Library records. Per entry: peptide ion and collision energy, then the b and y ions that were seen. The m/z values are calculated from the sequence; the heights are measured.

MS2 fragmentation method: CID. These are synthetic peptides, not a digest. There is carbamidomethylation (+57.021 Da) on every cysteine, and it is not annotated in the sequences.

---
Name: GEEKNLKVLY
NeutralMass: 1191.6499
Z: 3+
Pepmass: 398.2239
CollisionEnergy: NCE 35
productMz: [182.081,187.071,222.608,261.668,279.630,295.165,316.114,318.210,336.172,375.231,439.279,444.209,449.753,503.800,506.295,522.329,558.252,568.322,635.413,671.336,749.456,799.431,877.551,898.499]
rel: [23,6,1,1,1,1,1,1,2,1,1,1,3,22,100,5,1,1,1,5,1,1,1,1]
ann: ["y1","b2","b4(2+)","y4(2+)","b5(2+)","y2","b3","y5(2+)","b6(2+)","y6(2+)","y7(2+)","b4","b8(2+)","y8(2+)","b9(2+)","y4","b5","y9(2+)","y5","b6","y6","b7","y7","b8"]

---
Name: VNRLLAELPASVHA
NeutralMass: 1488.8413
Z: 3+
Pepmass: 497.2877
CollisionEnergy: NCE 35
productMz: [207.111,214.119,227.114,242.156,291.156,326.182,334.216,347.698,370.220,398.737,412.219,413.214,447.738,455.279,483.304,484.251,504.280,539.324,581.304,596.388,667.425,694.388,695.894,700.904,796.468,823.431,894.468,909.552,1006.604,1120.636]
rel: [1,2,4,3,60,3,2,9,4,25,12,9,9,95,17,9,2,7,100,5,6,7,5,19,11,5,1,21,1,1]
ann: ["y4(2+)","b2","y2","b4(2+)","y6(2+)","y3","b6(2+)","y7(2+)","b3","b7(2+)","y8(2+)","y4","y9(2+)","b8(2+)","b4","y5","y10(2+)","b10(2+)","y6","b5","b6","y7","y13(2+)","b13(2+)","b7","y8","y9","b8","b9","y11"]

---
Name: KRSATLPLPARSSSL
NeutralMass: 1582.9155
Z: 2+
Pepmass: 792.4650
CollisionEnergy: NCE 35
productMz: [285.203,306.166,359.198,372.235,377.732,393.198,434.274,443.272,464.267,482.801,518.319,544.320,549.299,571.332,596.370,606.851,620.336,639.886,650.367,657.404,683.402,717.389,726.918,728.418,754.457,830.473,867.541,927.526,964.594,1035.631,1040.610,1141.658,1191.732,1212.695,1278.764,1299.727,1455.828]
rel: [9,1,1,2,2,1,2,5,2,4,4,5,3,1,32,3,3,8,1,31,11,46,59,64,5,3,56,100,2,10,23,12,1,19,1,62,1]
ann: ["b2","y3","y7(2+)","b3","b7(2+)","y4","b8(2+)","b4","y9(2+)","b9(2+)","b10(2+)","b5","y5","y11(2+)","b11(2+)","y12(2+)","y6","b12(2+)","y13(2+)","b6","b13(2+)","y7","b14(2+)","y14(2+)","b7","y8","b8","y9","b9","b10","y10","y11","b11","y12","b12","y13","y14"]

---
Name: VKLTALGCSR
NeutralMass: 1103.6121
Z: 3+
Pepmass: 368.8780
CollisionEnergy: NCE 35
productMz: [131.579,171.131,175.119,211.594,221.655,228.171,240.105,257.173,262.151,296.647,313.715,332.166,341.255,342.226,382.690,422.182,422.241,439.232,442.302,479.203,503.279,513.340,592.287,626.424,663.324,683.445,764.372]
rel: [1,1,4,7,1,4,35,2,11,41,66,10,5,13,3,25,25,16,5,100,11,38,4,14,1,2,1]
ann: ["y2(2+)","b3(2+)","y1","y3(2+)","b4(2+)","b2","y4(2+)","b5(2+)","y2","y5(2+)","b6(2+)","y6(2+)","b3","b7(2+)","y7(2+)","y3","b8(2+)","y8(2+)","b4","y4","y9(2+)","b5","y5","b6","y6","b7","y7"]

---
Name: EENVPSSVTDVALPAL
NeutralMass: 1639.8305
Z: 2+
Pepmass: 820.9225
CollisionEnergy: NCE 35
productMz: [259.092,300.192,373.135,413.276,472.204,484.313,569.257,583.381,656.289,698.408,743.321,799.456,842.389,898.524,943.437,985.556,1058.464,1072.589,1157.532,1169.641,1228.569,1268.710,1341.653,1382.753,1438.706,1509.743]
rel: [1,42,3,21,24,11,1,6,2,26,4,47,27,7,5,4,5,2,32,67,41,2,100,1,1,1]
ann: ["b2","y3","b3","y4","b4","y5","b5","y6","b6","y7","b7","y8","b8","y9","b9","y10","b10","y11","b11","y12","b12","y13","b13","y14","b14","b15"]